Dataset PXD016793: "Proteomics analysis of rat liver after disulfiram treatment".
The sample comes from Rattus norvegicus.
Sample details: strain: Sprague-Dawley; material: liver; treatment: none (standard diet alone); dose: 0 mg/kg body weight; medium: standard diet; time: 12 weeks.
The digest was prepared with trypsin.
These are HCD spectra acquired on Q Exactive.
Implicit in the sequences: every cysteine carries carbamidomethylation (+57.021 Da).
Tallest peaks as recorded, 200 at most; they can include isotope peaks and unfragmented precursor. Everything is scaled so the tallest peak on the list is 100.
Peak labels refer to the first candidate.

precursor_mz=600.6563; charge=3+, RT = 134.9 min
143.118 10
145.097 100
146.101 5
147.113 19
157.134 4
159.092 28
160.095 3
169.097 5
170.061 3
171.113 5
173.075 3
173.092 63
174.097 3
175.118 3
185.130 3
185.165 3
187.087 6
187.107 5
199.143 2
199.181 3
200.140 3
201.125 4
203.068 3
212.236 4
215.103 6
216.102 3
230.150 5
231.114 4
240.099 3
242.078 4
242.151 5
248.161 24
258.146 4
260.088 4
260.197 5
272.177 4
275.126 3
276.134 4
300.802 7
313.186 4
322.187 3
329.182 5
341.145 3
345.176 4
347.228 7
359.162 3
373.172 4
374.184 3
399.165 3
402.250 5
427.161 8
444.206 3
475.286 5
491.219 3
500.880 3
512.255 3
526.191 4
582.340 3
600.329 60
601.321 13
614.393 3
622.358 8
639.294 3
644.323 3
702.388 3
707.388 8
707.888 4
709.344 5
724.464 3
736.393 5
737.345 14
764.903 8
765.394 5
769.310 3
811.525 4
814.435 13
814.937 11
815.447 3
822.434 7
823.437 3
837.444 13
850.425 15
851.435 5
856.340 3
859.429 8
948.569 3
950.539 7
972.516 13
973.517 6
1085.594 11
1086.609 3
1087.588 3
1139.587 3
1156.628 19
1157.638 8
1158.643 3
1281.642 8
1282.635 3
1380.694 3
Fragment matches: no ion series assigned
Possible peptides: not identified
Observed mass: 1798.947 Da